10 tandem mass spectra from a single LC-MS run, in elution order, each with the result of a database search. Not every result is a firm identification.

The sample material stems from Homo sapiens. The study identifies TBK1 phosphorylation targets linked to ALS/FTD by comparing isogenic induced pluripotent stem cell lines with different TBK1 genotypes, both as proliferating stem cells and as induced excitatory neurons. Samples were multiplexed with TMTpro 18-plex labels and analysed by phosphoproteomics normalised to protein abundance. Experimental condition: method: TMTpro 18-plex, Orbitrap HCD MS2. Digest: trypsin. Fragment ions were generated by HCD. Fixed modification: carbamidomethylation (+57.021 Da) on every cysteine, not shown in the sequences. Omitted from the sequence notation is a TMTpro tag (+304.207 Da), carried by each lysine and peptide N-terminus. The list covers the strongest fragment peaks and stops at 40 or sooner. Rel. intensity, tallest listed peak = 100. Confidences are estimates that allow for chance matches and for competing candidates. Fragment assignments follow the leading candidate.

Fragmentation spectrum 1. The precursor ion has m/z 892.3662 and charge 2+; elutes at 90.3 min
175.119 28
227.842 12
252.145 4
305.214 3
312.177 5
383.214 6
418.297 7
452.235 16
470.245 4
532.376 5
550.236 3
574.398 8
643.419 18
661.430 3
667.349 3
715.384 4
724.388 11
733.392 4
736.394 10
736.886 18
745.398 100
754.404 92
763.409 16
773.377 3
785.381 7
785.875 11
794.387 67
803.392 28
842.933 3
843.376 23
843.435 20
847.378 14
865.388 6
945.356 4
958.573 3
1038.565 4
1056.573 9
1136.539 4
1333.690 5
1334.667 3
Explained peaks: 175.119 y1 +R, 312.177 y2 +H, 383.214 y3 +A, 418.297 b1 +L, 574.398 b2 +R, 452.235 y4-98, 945.356 y8-98, 643.419 b3-98, 1136.539 b7-98, 843.376 precursor-98^2+, 305.214 cleaved tag
Proposed peptide: LRS[Phospho]PS[Phospho]NDS[Phospho]AHR
Chance of being right: 98%
Close rivals: none
Molecular formula: C57[13C]7H110N21[15N]2O30P3
Monoisotopic mass: 1782.7177 Da
Error: +0.1 ppm
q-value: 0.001

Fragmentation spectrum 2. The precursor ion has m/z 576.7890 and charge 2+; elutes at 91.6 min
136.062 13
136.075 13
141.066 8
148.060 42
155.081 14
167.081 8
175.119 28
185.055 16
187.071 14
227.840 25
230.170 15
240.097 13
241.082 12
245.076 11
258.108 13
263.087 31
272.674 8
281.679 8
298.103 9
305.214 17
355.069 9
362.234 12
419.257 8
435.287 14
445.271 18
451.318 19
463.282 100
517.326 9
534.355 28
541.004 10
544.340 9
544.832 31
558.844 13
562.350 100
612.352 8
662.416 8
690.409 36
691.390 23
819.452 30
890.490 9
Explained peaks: 148.060 y1 +E, 263.087 y2 +D, 362.234 b1 +G, 463.282 b2 +T, 562.350 b3 +V, 690.409 b4 +Q, 819.452 b5 +Q[Deamidated], 890.490 b6 +A, 245.076 y2-18, 445.271 b2-18, 544.340 b3-18, 435.287 a2, 534.355 a3, 662.416 a4, 187.071 internal AD, 258.108 internal QQ[Deamidated], 305.214 cleaved tag
Proposed peptide: GTVQQ[Deamidated]ADE
Chance of being right: 75%
Close rivals: GTVQ[Deamidated]QADE, 20%
The site of the modification is ambiguous.

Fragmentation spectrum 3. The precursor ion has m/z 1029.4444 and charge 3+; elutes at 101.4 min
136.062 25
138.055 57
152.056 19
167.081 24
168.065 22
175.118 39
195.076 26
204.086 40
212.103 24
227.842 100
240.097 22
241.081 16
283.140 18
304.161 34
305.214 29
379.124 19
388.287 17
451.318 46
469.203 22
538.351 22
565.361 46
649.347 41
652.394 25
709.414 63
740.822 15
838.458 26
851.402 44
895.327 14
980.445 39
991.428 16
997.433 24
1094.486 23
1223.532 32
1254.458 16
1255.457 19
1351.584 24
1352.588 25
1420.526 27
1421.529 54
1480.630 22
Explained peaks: 451.318 y1 +K, 565.361 y2 +N, 652.394 y3 +S, 709.414 y4 +G, 838.458 y5 +E, 649.347 b3 +TQD, 851.402 b5 +SD, 980.445 b6 +E, 1094.486 b7 +N, 1223.532 b8 +E, 1351.584 b9 +Q, 1480.630 b10 +E, 305.214 cleaved tag, 1352.588 b9 isotope
Proposed peptide: TQDSDENEQEQQS[Phospho]DTEEGSNK
Chance of being right: 55%
Close rivals: TQDSDENEQEQQSDT[Phospho]EEGSNK, 40%
The site of the modification is ambiguous.

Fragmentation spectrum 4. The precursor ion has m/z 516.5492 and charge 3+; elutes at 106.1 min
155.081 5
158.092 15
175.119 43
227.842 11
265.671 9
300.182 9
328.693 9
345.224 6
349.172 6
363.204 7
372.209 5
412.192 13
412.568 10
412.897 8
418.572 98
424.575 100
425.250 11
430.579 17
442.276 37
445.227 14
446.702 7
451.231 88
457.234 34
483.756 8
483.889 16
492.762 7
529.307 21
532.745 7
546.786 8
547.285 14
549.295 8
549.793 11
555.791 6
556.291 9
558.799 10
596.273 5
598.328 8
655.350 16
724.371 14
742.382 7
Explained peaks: 175.119 y1 +R, 345.224 y3 +GL, 442.276 y4 +P, 529.307 y5 +S, 158.092 y1-17, 425.250 y4-17, 598.328 y6-98, 655.350 y7-98, 265.671 b2-98^2+, 349.172 b3-98^2+, 483.889 precursor-98^3+
Proposed peptide: S[Phospho]RS[Phospho]GS[Phospho]SPGLR
Chance of being right: 45%
Close rivals: S[Phospho]RS[Phospho]GSS[Phospho]PGLR, 10%
The site of the modification is ambiguous.

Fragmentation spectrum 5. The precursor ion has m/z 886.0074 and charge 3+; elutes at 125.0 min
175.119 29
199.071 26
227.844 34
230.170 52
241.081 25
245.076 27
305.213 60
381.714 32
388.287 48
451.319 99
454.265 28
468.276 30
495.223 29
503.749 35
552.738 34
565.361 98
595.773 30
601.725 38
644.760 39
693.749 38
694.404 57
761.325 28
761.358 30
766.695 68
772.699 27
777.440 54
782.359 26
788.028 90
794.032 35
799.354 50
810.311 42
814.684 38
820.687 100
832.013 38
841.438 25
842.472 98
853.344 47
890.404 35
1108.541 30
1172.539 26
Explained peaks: 451.319 y1 +K, 565.361 y2 +N, 694.404 y3 +E, 841.438 y4 +M[Oxidation], 1172.539 y7 +SED, 468.276 b1 +Y, 601.725 b6^2+, 777.440 y4-64, 1108.541 y7-64, 495.223 b5-98^2+, 552.738 b6-98^2+, 693.749 b8-98^2+, 853.344 precursor-98^3+, 305.213 cleaved tag
Proposed peptide: YRS[Phospho]S[Phospho]EDS[Phospho]DSEDM[Oxidation]ENK
Chance of being right: 90%
Close rivals: none
Molecular formula: C85[13C]14H159N22[15N]4O50P3S
Monoisotopic mass: 2654.9983 Da
Error: +0.8 ppm
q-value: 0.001

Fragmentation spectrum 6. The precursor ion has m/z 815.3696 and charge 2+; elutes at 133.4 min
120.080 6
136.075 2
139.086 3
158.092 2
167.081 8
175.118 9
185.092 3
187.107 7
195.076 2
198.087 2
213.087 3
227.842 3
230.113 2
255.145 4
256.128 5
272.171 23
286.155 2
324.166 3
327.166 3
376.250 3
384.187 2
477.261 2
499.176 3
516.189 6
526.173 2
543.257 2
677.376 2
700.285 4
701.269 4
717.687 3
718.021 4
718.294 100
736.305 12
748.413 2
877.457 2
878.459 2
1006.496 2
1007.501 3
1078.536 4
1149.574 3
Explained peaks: 187.107 y2 +PA, 477.261 b2 +GD, 677.376 b4 +VT, 748.413 b5 +A, 877.457 b6 +E, 1006.496 b7 +E, 256.128 y3-98, 327.166 y4-98, 384.187 y5-98, 878.459 b6 isotope
Proposed peptide: GDVTAEEAAGAS[Phospho]PA
Chance of being right: 90%
Close rivals: none
Molecular formula: C58[13C]7H106N15[15N]2O29P
Monoisotopic mass: 1628.7256 Da
Error: -0.6 ppm
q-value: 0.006

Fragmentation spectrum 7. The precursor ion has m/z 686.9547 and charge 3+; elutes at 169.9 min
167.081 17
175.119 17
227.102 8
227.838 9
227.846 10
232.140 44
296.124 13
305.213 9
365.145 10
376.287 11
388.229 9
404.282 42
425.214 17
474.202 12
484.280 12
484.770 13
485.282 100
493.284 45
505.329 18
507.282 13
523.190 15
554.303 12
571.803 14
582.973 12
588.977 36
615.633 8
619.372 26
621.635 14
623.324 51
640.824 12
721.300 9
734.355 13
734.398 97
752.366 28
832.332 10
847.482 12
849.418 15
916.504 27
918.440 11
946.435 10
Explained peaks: 175.119 y1 +R, 232.140 y2 +G, 388.229 y4 +GV, 485.282 y5 +P, 523.190 y9^2+, 404.282 b1 +V, 505.329 b2 +T, 619.372 b3 +N, 734.398 b4 +D, 847.482 b5 +I, 554.303 y6-98, 721.300 y7-98, 474.202 y9-98^2+, 916.504 b6-98, 376.287 a1, 227.102 internal PE, 305.213 cleaved tag
Proposed peptide: VTNDIS[Phospho]PES[Phospho]S[Phospho]PGVGR
Chance of being right: 99%
Close rivals: none
Molecular formula: C70[13C]7H131N20[15N]2O37P3
Monoisotopic mass: 2057.8434 Da
Error: -0.5 ppm
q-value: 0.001

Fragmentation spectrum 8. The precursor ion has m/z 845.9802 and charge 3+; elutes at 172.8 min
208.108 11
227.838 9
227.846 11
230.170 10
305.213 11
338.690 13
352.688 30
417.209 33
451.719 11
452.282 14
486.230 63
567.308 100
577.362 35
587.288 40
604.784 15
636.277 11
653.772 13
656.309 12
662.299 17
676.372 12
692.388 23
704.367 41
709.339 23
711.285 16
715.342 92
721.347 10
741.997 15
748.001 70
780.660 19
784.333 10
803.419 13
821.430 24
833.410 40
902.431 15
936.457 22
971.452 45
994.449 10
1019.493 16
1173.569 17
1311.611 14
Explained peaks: 452.282 b1 +F, 567.308 b2 +D, 704.367 b3 +H, 352.688 b3^2+, 833.410 b4 +E, 417.209 b4^2+, 577.362 y3-98, 692.388 y4-98, 821.430 y5-98, 936.457 y6-98, 636.277 y9-98^2+, 902.431 b5-98, 451.719 b5-98^2+, 676.372 a3, 305.213 cleaved tag
Proposed peptide: FDHES[Phospho]S[Phospho]PGT[Phospho]DEDKS[Phospho]G
Chance of being right: 99%
Close rivals: none
Molecular formula: C81[13C]14H148N20[15N]4O48P4
Monoisotopic mass: 2534.9179 Da
Error: +0.3 ppm
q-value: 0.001

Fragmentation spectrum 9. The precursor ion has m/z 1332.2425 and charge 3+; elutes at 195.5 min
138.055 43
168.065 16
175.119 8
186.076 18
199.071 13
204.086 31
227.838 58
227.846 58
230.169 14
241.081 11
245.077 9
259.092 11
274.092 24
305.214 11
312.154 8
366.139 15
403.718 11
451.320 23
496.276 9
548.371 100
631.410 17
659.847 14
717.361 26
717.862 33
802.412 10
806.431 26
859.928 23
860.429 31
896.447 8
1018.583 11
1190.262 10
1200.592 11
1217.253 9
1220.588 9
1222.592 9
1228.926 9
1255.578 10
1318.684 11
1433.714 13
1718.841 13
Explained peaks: nothing assigned
Proposed peptide: unassigned

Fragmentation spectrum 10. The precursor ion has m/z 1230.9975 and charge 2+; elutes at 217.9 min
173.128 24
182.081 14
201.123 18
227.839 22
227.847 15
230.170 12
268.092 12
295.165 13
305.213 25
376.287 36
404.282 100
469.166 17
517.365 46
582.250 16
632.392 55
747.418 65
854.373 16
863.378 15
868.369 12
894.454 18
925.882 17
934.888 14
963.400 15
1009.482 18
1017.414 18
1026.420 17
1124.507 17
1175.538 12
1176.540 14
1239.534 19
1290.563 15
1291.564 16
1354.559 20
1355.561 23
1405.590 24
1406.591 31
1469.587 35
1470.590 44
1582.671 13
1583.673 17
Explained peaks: 182.081 y1 +Y, 295.165 y2 +L, 404.282 b1 +V, 517.365 b2 +L, 632.392 b3 +D, 747.418 b4 +D, 894.454 b5 +M[Oxidation], 1009.482 b6 +D, 1124.507 b7 +D, 1239.534 b8 +D, 1354.559 b9 +D, 1469.587 b10 +D, 1582.671 b11 +L, 1175.538 b8-64, 1290.563 b9-64, 1405.590 b10-64, 376.287 a1, 173.128 internal LS-28, 201.123 internal LS, 305.213 cleaved tag, 1176.540 b8-64 isotope, 1291.564 b9-64 isotope, 1355.561 b9 isotope, 1406.591 b10-64 isotope, 1470.590 b10 isotope, 1583.673 b11 isotope
Proposed peptide: VLDDM[Oxidation]DDDDDLSTDGGS[Phospho]LY
Chance of being right: 35%
Close rivals: VLDDM[Oxidation]DDDDDLST[Phospho]DGGSLY, 35%; VLDDM[Oxidation]DDDDDLS[Phospho]TDGGSLY, 30%
The site of the modification is ambiguous.